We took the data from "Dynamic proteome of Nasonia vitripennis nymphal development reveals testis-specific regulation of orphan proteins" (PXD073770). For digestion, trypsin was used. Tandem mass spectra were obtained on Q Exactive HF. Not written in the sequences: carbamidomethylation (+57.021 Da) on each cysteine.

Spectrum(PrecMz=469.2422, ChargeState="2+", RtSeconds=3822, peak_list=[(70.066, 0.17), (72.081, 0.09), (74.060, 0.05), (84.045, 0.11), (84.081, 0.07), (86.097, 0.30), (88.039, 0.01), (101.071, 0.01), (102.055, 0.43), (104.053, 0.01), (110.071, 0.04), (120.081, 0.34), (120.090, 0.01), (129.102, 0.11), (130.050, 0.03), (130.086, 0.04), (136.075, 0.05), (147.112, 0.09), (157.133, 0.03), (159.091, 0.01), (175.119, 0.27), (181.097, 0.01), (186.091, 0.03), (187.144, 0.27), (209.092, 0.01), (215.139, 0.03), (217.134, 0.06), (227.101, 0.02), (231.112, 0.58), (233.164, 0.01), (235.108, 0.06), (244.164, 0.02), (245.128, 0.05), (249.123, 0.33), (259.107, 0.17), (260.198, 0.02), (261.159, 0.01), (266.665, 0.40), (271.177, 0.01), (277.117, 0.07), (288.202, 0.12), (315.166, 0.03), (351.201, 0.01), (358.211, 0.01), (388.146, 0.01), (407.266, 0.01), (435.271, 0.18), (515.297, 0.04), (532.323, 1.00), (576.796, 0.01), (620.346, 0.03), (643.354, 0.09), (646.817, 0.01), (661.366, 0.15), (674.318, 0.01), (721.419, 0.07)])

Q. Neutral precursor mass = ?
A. 936.470 Da, i.e. (m/z − 1.00728) × 2.

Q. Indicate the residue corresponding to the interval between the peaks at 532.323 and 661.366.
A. The gap amounts to 129.043; the matching residue is glutamate (E) at residue mass 129.043.

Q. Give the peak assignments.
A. y1 +R 175.12, y2 +L 288.20, y3 +F 435.27, y4 +P 532.32, y4++ 266.67, y5 +E 661.37, b2 +EF 277.12, y2-NH3 271.18, y4-NH3 515.30, y5-H2O 643.35, b2-H2O 259.11, b3-H2O 388.15, a1 102.06, a2 249.12, int EP-H2O 209.09, int PF-CO 217.13, int EP 227.10, int FL-CO 233.16, int PF 245.13, int FL 261.16, int PFL 358.21, Imm-P 70.07, Imm-E-H2O 84.05, Imm-L/I 86.10, Imm-F 120.08

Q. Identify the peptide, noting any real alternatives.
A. EFEPFLR, near certain